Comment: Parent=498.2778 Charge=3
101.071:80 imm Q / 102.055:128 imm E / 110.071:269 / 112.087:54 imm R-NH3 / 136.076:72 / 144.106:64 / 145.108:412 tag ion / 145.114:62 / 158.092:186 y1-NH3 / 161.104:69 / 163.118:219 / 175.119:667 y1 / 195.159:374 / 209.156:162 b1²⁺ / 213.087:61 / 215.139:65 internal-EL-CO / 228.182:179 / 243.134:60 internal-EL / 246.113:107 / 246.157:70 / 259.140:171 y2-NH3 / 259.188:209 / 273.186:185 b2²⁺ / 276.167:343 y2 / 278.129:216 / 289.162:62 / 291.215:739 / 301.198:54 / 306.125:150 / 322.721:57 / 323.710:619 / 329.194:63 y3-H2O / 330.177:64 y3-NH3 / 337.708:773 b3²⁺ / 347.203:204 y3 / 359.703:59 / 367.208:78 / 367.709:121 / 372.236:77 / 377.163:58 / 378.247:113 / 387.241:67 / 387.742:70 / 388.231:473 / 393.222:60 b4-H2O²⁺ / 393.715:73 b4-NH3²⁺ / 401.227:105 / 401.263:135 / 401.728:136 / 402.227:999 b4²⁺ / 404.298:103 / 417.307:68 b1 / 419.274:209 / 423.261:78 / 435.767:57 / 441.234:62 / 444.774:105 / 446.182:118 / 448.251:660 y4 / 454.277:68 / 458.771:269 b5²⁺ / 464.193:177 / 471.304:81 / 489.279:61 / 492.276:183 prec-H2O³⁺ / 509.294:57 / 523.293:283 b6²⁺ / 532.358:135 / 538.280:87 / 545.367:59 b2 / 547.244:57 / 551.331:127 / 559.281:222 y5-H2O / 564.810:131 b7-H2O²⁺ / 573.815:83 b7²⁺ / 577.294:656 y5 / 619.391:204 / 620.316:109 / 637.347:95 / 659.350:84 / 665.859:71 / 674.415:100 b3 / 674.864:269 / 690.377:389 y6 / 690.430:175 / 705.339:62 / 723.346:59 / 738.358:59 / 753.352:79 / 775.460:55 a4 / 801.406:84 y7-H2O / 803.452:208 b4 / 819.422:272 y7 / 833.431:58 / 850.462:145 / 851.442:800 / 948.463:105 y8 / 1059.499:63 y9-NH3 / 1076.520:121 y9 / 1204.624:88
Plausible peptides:
1. (itraq4)-K(itraq4)QEELETATR, 99%
Modified residues: an iTRAQ 4-plex tag on the N-terminus and an iTRAQ 4-plex tag on K1; Molecular formula: C57[13C]6H109N17[15N]2O22; Monoisotopic mass: 1491.8137 Da; Cleavages seen: 9 of 9; Protein match: Glycerol-3-phosphate dehydrogenase, mitochondrial (Gpd2, Q64521); Protein positions: 588-597; Protein's organism: Mus musculus

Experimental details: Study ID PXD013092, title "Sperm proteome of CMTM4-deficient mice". The sample under study is from Mus musculus. Sample conditions: material: sperm; itraq mix: Cmtm4 knockout and wild type. Peptides were generated by digestion with trypsin. The instrument in this experiment was Q Exactive.